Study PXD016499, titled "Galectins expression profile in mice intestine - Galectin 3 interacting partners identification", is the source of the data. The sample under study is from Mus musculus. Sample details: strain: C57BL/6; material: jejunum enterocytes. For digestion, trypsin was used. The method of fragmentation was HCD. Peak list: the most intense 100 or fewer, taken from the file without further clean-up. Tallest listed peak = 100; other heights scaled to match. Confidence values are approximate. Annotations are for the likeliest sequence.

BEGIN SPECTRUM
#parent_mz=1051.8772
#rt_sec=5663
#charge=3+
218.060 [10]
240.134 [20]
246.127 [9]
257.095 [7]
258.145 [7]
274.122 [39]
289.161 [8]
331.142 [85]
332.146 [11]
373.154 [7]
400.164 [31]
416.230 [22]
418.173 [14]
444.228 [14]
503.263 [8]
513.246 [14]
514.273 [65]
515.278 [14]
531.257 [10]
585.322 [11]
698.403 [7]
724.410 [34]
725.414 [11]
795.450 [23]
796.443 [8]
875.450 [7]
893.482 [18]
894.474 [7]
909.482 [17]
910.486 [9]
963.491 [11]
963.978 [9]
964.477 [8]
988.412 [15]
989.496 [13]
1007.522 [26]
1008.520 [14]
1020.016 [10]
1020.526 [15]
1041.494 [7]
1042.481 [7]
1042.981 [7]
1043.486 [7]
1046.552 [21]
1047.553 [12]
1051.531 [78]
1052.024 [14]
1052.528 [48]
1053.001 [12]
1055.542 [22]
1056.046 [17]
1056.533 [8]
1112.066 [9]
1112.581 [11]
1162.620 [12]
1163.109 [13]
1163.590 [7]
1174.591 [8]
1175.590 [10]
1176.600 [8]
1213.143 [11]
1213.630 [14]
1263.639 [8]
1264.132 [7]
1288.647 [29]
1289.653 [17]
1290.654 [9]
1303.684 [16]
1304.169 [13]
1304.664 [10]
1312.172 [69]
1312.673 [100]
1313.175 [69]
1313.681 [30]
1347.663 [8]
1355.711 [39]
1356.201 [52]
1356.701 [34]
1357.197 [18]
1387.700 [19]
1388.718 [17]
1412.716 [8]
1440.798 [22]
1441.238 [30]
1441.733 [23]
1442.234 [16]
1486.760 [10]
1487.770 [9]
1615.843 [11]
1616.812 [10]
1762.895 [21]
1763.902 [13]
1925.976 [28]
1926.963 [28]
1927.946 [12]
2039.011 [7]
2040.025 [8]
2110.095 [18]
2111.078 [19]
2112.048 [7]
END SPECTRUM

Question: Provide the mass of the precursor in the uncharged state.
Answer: 3152.610 Da, found by subtracting 1.00728 from the m/z and multiplying the difference by 3.

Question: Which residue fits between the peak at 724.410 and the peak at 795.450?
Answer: The step is 71.040; alanine (A) has residue mass 71.037 and matches it.

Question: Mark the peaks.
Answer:
y(3) +GGR: 289.161
y(5) +PQ: 514.273
y(7) +PI: 724.410
y(8) +A: 795.450
y(9) +N: 909.482
y(10) +H: 1046.552
y(11) +Q: 1174.591
y(12) +N: 1288.647
y(13) +V: 1387.700
y(14) +V: 1486.760
y(15) +E: 1615.843
y(16) +F: 1762.895
y(17) +Y: 1925.976
y(17)^2+: 963.491
y(18) +I: 2039.011
y(18)^2+: 1020.016
y(19) +A: 2110.095
y(19)^2+: 1055.542
y(20)^2+ +L: 1112.066
y(21)^2+ +T: 1162.620
y(22)^2+ +T: 1213.143
y(23)^2+ +T: 1263.639
y(24)^2+ +P: 1312.172
y(25)^2+ +S: 1355.711
b(2) +IC[Carbamidomethyl]: 274.122
b(3) +G: 331.142
b(4) +L: 444.228
b(5) +S: 531.257
y(24)-17^2+: 1303.684
b(5)-18: 513.246
a(2): 246.127
a(4): 416.230
a(5): 503.263
int C[Carbamidomethyl]G: 218.060
int GLS-18: 240.134
int GLS: 258.145
int C[Carbamidomethyl]GLS: 418.173
int PTTTLA: 585.322
b(3) isotope: 332.146
y(5) isotope: 515.278
y(7) isotope: 725.414
y(9) isotope: 910.486
y(18)^2+ isotope: 1020.526
y(10) isotope: 1047.553
y(19)^2+ isotope: 1056.046
y(11) isotope: 1175.590
y(11) 2nd isotope: 1176.600
y(23)^2+ isotope: 1264.132
y(12) isotope: 1289.653
y(12) 2nd isotope: 1290.654
y(24)^2+ isotope: 1312.673
y(24)^2+ 2nd isotope: 1313.175
y(24)^2+ 3rd isotope: 1313.681
y(14) isotope: 1487.770
y(16) isotope: 1763.902
y(18) isotope: 2040.025

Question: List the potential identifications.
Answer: IC[Carbamidomethyl]GLSPTTTLAIYFEVVNQHNAPIPQGGR (confident, 99%)

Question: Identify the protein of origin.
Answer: Protein transport protein Sec23A (Sec23a, Q01405), residues 448 to 476.

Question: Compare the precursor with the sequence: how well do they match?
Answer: Calculation gives m/z 1051.8765, hence an error of +0.7 ppm.

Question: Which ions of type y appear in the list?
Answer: y3, y5, y7, y8, y9, y10, y11, y12, y13, y14, y15, y16, y17, y18, y19, y20, y21, y22, y23, y24 and y25.